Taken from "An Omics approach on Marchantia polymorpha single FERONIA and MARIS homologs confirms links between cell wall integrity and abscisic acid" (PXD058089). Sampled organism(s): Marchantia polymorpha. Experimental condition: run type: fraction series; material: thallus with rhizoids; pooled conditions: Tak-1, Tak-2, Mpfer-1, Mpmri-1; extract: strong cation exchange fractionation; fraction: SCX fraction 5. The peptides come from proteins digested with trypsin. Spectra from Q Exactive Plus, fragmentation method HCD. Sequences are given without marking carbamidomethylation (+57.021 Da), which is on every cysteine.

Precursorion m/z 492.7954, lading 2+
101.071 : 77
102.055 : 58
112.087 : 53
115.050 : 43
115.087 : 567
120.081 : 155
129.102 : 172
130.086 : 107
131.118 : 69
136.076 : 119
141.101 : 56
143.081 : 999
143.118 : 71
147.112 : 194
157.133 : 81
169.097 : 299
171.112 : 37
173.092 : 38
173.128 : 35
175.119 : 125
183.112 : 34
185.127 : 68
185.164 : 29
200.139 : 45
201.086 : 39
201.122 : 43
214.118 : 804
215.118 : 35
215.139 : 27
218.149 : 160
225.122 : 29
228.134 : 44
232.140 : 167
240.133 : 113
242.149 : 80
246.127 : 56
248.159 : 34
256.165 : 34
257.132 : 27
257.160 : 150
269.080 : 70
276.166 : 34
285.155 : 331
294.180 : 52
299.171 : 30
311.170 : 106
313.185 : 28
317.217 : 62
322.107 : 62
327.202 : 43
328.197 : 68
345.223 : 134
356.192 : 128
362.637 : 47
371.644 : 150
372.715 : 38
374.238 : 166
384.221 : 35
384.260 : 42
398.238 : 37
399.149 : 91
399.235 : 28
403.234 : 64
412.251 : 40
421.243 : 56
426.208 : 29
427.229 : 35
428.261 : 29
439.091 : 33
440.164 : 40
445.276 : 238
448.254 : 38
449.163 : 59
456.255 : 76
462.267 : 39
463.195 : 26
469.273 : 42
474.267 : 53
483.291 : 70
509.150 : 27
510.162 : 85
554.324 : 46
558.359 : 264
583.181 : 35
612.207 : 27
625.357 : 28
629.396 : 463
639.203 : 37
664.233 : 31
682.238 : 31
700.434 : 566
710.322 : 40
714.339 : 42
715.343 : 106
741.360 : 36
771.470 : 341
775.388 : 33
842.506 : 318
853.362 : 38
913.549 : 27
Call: AAAAAALAGVAK
Confidence in the match: 99%
Modifications: none; Formula: C43H77N13O13; Calculated mass: 983.5764 Da; Precursor mass error: -0.1 ppm; Matched intensity: 63%; Backbone bonds with an ion: 11 of 11; Order not shown by the fragments: none
Assigned peaks: 115.09: a2 | 129.10: y1-H2O | 130.09: y1-NH3 | 143.08: b2 | 143.12: int VA-CO | 147.11: y1 | 157.13: int AL-CO | 171.11: int VA | 185.13: int AL | 200.14: y2-H2O | 201.12: y2-NH3 | 214.12: b3 | 218.15: y2 | 228.13: int AGV | 242.15: int LAG | 256.17: int AAL | 257.16: a4 | 285.16: b4 | 299.17: int AGVA | 313.19: int ALAG | 317.22: y3 | 327.20: int AAAL | 328.20: a5 | 356.19: b5 | 374.24: y4 | 399.24: a6 | 427.23: b6 | 445.28: y5 | 558.36: y6 | 629.40: y7 | 700.43: y8 | 771.47: y9 | 842.51: y10 | 913.55: y11